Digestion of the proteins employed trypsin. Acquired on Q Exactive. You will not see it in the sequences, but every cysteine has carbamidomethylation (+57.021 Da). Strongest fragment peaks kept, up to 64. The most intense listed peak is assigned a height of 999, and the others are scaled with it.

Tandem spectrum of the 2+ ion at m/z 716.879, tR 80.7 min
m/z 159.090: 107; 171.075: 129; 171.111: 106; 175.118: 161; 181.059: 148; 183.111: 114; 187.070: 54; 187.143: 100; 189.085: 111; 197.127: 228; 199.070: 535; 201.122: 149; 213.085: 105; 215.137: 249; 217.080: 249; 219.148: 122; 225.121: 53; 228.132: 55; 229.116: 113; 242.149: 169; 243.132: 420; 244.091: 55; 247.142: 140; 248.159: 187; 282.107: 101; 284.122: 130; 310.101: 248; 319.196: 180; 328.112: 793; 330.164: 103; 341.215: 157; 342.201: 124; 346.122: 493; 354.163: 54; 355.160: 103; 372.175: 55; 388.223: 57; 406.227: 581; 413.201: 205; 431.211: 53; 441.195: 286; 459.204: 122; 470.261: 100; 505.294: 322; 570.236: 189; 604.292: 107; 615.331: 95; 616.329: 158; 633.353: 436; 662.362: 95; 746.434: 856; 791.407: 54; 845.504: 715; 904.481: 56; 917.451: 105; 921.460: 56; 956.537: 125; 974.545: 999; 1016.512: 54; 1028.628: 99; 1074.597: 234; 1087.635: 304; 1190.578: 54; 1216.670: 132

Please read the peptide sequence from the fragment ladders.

For the precursor at m/z 716.879 in charge state 2+, the neutral mass is 1431.743 Da.

With water plus a proton (19.018) as the starting point, the y ladder from the C-terminus reads:
y2 248.159: +229.141 = perhaps K + T (order unknown)
y3 319.196: +71.037 = A
y4 406.227: +87.031 = S
y5 505.294: +99.067 = V
y6 633.353: +128.059 = Q
y7 746.434: +113.081 = L/I
y8 845.504: +99.070 = V
y9 974.545: +129.041 = E
y10 1087.635: +113.090 = L/I
y11 1216.670: +129.035 = E
Last y -> MH+ (whole peptide): 216.08 = perhaps D + T, or E + S (order unknown)

Reading the b ions from the N-terminus, with a proton (1.007) as the start:
b2 217.080: +216.073 = perhaps D + T, or E + S (order unknown)
b3 346.122: +129.042 = E
b4 459.204: +113.082 = L/I

Combined: (216.073 Da)ELEVLQVSA(229.141 Da). These steps give only the mass of each gap. L is written for L/I.

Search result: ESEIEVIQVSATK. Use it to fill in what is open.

ES accounts for the 216.073 gap (calc. 216.075).
TK accounts for the 229.141 gap (calc. 229.143).
Whole peptide: calculated 1431.746 Da, measured 1431.743.

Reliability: near certain, 99%
Labelled peaks: [(189.085, "a2"), (199.070, "b2-H2O"), (201.122, "int EV-CO"), (215.137, "int EI-CO"), (217.080, "b2"), (225.121, "int EI-H2O"), (228.132, "int QV"), (229.116, "int EV"), (242.149, "int IQ"), (243.132, "int EI"), (248.159, "y2"), (319.196, "y3"), (328.112, "b3-H2O"), (330.164, "int SEI"), (341.215, "int VIQ"), (342.201, "int IEV"), (346.122, "b3"), (354.163, "int EIE-H2O"), (372.175, "int EIE"), (406.227, "y4"), (431.211, "a4"), (441.195, "b4-H2O"), (459.204, "b4"), (470.261, "int EVIQ"), (505.294, "y5"), (570.236, "b5-H2O"), (616.329, "y6-NH3"), (633.353, "y6"), (746.434, "y7"), (845.504, "y8"), (956.537, "y9-H2O"), (974.545, "y9"), (1087.635, "y10"), (1216.670, "y11")]